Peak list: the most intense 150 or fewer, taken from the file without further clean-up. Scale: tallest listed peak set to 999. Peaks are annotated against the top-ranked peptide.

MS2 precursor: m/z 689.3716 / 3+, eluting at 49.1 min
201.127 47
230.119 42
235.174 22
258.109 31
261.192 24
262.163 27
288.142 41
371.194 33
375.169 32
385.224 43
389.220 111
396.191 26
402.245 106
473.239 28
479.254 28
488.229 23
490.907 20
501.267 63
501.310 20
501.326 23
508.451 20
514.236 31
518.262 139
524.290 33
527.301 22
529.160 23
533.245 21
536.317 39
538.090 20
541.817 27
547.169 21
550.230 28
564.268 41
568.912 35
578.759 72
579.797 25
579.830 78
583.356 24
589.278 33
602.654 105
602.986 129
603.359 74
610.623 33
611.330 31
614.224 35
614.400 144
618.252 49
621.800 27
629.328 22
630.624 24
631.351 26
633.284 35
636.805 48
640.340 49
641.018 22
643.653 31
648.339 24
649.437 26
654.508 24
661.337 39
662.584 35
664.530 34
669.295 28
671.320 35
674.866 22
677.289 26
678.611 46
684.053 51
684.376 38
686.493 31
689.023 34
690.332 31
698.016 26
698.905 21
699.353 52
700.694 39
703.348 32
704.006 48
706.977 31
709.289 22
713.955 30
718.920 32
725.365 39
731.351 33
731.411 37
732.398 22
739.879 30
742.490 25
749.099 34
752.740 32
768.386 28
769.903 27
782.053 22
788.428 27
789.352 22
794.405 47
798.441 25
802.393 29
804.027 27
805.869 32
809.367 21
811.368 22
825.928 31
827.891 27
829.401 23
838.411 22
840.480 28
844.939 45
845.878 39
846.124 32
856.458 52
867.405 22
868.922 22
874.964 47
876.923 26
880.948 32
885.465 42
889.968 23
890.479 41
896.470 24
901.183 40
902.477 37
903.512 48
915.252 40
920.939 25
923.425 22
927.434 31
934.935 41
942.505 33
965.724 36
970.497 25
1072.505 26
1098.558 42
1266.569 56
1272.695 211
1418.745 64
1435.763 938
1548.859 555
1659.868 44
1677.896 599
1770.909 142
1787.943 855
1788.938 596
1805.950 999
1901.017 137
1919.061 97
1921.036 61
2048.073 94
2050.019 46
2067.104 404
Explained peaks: {"1805.950": "y15", "1435.763": "y12", "1787.943": "y15-H2O", "1677.896": "y14", "1788.938": "y15-H2O isotope", "1548.859": "y13", "1272.695": "y11", "614.400": "y5", "518.262": "b4", "1901.017": "y16-H2O", "602.986": "y15+++ isotope", "389.220": "b3", "402.245": "y3", "602.654": "y15+++", "1919.061": "y16", "579.830": "y10++", "1418.745": "y12-NH3", "794.405": "b6", "1659.868": "y14-H2O", "385.224": "y3-NH3", "536.317": "y9++", "371.194": "int. LQE", "880.948": "b15-H2O++", "258.109": "int. QE", "631.351": "b5", "742.490": "y6", "889.968": "b15++", "501.310": "y4"}
Suggested sequence: FLQEIYNSNSQKIVNLR
Conf.: near certain, 99%
Next best: none in contention
Modifications: none; Molecular formula: C92H148N26O28; Theoretical neutral mass: 2065.0956 Da; Mass error: -1.3 ppm; Backbone bonds with an ion: 13 of 16; From protein: Fibrinogen gamma chain (FGG, F1MGU7); Order not shown by the fragments: N9-Q11, L16-R17

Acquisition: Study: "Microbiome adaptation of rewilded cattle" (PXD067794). The analysed material came from Bos taurus. Conditions of this sample: material: feces; setting: rewilded free-ranging herd, forest and coastal foraging; extract: microbial cell protein, in-gel tryptic digest. The protein sample was treated with trypsin for digestion. The mass spectrometer used for acquisition was timsTOF Pro.